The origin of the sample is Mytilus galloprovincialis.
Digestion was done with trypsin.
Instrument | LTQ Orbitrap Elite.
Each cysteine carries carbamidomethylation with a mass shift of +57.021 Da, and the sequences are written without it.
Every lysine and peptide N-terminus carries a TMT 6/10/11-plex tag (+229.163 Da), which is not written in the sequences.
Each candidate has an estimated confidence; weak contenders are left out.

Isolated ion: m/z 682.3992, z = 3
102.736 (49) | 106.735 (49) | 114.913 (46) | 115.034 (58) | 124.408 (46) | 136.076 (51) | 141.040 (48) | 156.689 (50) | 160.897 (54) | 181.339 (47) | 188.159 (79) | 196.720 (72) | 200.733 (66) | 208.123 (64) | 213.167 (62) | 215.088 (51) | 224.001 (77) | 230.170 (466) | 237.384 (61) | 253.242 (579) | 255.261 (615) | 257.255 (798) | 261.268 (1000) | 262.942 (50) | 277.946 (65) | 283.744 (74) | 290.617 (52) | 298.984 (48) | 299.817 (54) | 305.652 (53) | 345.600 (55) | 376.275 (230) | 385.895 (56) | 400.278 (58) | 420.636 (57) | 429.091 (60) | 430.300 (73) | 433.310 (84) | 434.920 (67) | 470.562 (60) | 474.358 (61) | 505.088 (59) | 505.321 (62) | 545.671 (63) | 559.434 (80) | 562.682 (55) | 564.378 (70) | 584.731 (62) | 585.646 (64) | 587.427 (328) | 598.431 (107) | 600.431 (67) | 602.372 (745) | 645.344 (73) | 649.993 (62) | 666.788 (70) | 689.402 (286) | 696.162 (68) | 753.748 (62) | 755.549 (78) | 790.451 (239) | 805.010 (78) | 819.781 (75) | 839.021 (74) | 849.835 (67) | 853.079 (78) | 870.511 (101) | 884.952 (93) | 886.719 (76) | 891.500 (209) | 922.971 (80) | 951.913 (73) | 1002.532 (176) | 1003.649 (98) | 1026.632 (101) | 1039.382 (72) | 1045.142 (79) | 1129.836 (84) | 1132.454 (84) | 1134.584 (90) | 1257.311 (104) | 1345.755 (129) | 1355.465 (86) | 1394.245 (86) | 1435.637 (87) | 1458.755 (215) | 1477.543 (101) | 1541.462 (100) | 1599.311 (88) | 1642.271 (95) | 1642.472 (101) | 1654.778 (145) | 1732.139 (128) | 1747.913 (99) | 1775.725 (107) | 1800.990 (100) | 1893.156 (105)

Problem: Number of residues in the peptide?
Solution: 12 residues long.

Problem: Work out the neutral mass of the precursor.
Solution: A neutral mass of 2044.176 Da follows from (m/z − 1.00728) × 3.

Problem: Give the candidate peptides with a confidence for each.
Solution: KPVQDQTTSPEK (0.99)

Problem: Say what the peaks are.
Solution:
ion	m/z
cleaved tag	230.170
y1+	376.275
y2+	505.321
a1+	559.434
b1+	587.427
y3+	602.372
y4+	689.402
a3+	755.549
y5+	790.451
y6+	891.500
y7-NH3+	1002.532
b5+	1026.632
y8+	1134.584
y11+	1458.755